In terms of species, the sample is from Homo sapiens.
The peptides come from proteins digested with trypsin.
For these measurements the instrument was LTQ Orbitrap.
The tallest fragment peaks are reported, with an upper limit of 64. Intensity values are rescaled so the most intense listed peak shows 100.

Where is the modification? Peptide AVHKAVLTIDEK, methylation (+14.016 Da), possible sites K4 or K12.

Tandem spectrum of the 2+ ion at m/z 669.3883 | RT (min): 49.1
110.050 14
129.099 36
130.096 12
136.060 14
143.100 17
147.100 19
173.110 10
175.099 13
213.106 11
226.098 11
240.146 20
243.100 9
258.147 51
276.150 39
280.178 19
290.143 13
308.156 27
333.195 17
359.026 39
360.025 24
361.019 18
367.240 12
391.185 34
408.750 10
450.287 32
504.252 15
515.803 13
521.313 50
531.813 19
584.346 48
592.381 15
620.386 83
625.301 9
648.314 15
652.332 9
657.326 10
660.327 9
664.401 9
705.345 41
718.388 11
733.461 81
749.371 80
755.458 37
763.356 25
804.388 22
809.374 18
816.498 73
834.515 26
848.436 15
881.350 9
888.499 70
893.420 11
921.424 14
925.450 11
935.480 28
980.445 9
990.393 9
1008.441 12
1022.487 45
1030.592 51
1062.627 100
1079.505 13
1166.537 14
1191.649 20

Placement on K4 fits b6 at 620.386, b7 at 733.461 and b10 at 1062.627; placement on K12 does not. Answer: K4 (AVHK[+14.0157]AVLTIDEK).

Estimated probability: 90%
Fragment assignments:
258.147  y2-H2O
276.150  y2
280.178  a3
367.240  b7++
391.185  y3
450.287  b4
515.803  y9++
521.313  b5
531.813  b10++
584.346  y10++
620.386  b6
718.388  y6
733.461  b7
816.498  b8-H2O
834.515  b8
888.499  y8
1062.627  b10